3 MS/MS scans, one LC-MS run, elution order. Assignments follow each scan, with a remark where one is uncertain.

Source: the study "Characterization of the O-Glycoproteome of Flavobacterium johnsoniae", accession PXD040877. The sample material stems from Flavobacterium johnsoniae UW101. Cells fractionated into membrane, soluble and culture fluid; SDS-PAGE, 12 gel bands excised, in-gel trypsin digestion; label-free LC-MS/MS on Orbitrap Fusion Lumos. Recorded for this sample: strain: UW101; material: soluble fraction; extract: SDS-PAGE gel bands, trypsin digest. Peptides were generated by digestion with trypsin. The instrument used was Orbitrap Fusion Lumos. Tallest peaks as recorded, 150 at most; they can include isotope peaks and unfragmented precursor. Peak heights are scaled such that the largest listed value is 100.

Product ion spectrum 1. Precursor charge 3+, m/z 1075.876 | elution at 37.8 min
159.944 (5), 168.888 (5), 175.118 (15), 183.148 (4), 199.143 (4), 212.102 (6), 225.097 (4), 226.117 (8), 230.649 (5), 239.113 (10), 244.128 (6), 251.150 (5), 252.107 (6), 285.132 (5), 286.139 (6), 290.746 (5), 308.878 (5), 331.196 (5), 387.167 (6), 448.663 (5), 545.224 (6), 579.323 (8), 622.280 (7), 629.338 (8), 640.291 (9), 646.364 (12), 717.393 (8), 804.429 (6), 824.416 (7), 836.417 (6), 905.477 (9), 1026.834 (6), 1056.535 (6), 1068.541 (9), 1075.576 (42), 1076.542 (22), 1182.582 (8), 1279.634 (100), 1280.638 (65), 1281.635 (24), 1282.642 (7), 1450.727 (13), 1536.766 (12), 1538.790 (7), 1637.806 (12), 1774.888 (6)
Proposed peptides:
1) EN[Deamidated]GDKITIHNLLTHTSGIPNYTSAPNFLR selected as M+1: 0.85
2) none of these: 0.15
Calculated mass: 3223.6262 Da; Matched intensity: 67%; Protein: Beta-lactamase peptidase family S12 (Fjoh_0500, A5FMN5); Species: Flavobacterium johnsoniae; Observed mass: 3224.606 Da (M+1 peak)
Ions assigned:
- 175.118: y1
- 646.364: y5
- 717.393: y6
- 804.429: y7
- 905.477: y8
- 1068.541: y9
- 1182.582: y10
- 1279.634: y11
- 1536.766: y14
- 1637.806: y15
- 1774.888: y16
- 545.224: b5
- 1450.727: b13
- 629.338: y5-NH3
- 640.291: b6-H2O
- 836.417: b15-NH3++
- 212.102: int PN
- 239.113: int TH
- 244.128: int DK
- 251.150: int IH
- 252.107: int HN
- 1280.638: y11 M+1
- 1281.635: y11 M+2
- 1282.642: y11 M+3

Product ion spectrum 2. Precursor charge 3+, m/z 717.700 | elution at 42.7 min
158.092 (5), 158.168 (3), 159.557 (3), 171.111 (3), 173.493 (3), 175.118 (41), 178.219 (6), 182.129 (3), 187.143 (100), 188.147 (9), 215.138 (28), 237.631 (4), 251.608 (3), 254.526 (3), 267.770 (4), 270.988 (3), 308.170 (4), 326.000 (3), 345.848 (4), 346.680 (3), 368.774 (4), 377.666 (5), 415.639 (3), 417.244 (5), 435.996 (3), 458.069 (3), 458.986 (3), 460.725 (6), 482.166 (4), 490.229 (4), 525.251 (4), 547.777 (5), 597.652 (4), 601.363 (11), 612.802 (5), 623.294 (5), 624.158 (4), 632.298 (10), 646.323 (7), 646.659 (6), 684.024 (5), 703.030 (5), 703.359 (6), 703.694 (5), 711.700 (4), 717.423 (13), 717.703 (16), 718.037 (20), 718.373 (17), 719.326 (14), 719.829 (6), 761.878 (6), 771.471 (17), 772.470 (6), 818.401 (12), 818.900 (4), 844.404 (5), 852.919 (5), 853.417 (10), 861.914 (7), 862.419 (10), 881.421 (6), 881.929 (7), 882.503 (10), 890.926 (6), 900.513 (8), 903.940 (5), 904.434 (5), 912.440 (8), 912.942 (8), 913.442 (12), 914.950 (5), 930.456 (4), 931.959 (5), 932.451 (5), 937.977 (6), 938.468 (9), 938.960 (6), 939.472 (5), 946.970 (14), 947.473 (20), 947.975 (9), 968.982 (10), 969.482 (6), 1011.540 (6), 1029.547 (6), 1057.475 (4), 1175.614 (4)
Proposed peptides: no reliable match
Observed mass: 2150.078 Da

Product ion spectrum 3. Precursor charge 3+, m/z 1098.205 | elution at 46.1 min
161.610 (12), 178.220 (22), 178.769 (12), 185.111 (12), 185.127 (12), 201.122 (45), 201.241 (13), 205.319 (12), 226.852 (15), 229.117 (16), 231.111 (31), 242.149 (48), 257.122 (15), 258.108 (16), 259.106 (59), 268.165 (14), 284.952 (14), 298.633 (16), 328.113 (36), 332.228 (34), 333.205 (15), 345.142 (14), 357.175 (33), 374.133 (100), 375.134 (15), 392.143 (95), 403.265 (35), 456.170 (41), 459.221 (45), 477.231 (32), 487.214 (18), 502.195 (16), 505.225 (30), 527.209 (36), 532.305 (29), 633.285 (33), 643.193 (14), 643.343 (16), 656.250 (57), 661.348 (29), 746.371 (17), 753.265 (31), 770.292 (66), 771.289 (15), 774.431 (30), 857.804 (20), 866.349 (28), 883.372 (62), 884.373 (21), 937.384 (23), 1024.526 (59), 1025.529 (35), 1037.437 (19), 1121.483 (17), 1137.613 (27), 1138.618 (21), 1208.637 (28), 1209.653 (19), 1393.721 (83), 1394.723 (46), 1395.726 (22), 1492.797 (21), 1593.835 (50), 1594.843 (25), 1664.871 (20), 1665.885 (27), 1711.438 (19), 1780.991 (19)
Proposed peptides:
1) EFDIQIPDDQAENIATVGQAISYIEEAK[Carbamidomethyl]K: 0.65
2) EFDIQIPDDQAENIATVGQAISYIEEAKK[Carbamidomethyl]: 0.05
3) none of these: 0.30
Observed mass: 3291.593 Da
Ions assigned (top candidate):
- 332.228: y2
- 403.265: y3
- 532.305: y4
- 661.348: y5
- 774.431: y6
- 1024.526: y8
- 1137.613: y9
- 1208.637: y10
- 1393.721: y12
- 1492.797: y13
- 1593.835: y14
- 1664.871: y15
- 392.143: b3
- 505.225: b4
- 633.285: b5
- 746.371: b6
- 643.343: y5-H2O
- 259.106: b2-H2O
- 374.133: b3-H2O
- 487.214: b4-H2O
- 477.231: a4
- 185.127: int IA
- 201.122: int TV
- 229.117: int DI
- 242.149: int IQ
- 257.122: int GQA
- 328.113: int PDD
- 357.175: int DIQ
- 456.170: int PDDQ
- 527.209: int PDDQA
- 656.250: int PDDQAE
- 375.134: b3-H2O M+1
- 1025.529: y8 M+1
- 1138.618: y9 M+1
- 1394.723: y12 M+1
- 1395.726: y12 M+2
- 1594.843: y14 M+1
- 1665.885: y15 M+1